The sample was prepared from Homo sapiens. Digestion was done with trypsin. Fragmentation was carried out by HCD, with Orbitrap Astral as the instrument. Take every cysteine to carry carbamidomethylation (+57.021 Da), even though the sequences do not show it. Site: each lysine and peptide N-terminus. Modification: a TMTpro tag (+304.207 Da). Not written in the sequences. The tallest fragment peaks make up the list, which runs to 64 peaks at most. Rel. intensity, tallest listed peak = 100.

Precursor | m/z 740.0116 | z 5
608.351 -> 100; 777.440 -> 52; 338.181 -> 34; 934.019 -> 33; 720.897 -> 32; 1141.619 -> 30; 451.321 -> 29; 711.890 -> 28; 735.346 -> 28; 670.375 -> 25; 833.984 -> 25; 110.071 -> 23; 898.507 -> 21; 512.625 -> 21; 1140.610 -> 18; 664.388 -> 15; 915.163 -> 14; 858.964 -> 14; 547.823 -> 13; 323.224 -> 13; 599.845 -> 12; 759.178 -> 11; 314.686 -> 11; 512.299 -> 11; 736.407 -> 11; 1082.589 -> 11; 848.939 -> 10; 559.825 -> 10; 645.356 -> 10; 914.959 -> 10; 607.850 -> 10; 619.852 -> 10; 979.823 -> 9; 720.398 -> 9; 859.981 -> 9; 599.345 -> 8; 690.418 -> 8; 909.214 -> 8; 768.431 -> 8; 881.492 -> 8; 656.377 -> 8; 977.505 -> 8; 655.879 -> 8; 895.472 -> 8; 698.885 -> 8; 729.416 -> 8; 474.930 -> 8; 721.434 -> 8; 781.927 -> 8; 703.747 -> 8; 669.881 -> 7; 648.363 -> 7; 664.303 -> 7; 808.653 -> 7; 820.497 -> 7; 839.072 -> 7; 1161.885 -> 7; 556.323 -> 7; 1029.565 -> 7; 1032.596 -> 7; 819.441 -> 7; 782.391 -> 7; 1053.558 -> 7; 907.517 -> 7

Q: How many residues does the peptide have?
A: Residue count: 26.

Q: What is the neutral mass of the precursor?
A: 3695.022 Da, found by subtracting 1.00728 from the m/z and multiplying the difference by 5.

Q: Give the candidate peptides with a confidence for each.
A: KDGNASGTTLLEALDCILPPTRPTDK
Est. probability: 0.99

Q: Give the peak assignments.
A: 608.351 = y8++; 777.440 = b10++; 934.019 = b13++; 720.897 = b9++; 451.321 = y1; 711.890 = b9-H2O++; 670.375 = b8++; 833.984 = b11++; 898.507 = b12++; 858.964 = y12++; 547.823 = b5++; 599.845 = y8-NH3++; 512.299 = b4++; 736.407 = prec-H2O^5; 1082.589 = b25+++; 559.825 = y7++; 619.852 = b7++; 599.345 = y8-H2O++; 768.431 = b10-H2O++; 656.377 = y9-NH3++; 655.879 = y9-H2O++; 721.434 = y10++

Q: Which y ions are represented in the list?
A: y1, y7, y8, y10 and y12.

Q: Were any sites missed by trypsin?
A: Count: 1. Location: after K1.